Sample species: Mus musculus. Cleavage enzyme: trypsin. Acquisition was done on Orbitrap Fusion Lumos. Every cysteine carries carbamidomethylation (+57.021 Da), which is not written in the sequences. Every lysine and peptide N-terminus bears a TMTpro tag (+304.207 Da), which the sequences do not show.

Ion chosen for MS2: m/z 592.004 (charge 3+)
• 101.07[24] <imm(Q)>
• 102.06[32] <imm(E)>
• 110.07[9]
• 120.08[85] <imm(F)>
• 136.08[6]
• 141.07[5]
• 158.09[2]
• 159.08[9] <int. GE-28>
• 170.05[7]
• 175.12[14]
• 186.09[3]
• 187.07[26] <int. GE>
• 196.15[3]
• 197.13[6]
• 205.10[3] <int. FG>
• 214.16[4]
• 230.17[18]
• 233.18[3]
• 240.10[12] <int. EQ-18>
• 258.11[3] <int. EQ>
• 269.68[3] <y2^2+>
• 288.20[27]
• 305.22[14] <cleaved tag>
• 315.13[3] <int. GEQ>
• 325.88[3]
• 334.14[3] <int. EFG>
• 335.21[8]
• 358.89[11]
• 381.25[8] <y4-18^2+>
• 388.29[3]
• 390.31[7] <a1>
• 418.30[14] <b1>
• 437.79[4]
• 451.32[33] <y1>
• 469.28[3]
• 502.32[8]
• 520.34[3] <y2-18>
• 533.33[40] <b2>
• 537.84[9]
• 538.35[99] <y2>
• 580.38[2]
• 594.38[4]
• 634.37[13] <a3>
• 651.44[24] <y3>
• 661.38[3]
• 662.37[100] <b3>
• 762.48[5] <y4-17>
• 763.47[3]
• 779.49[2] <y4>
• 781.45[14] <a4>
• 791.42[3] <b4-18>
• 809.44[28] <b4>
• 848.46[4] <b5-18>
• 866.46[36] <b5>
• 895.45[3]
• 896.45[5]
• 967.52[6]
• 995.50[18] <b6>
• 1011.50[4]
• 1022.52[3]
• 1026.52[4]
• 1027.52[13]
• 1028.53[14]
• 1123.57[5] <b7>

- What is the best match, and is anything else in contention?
  LDEFGEQLSK
Match probability: 99%
Alternatives: none

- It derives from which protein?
  Sarcoplasmic/endoplasmic reticulum calcium ATPase 1 (Atp2a1, Q8R429), residues 253 to 262 (other genes whose proteins hold it: 1).

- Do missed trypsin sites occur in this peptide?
  The peptide contains none.

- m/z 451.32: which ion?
  The ion at m/z 451.32 is y1, corresponding to the last residue (K), charge 1+.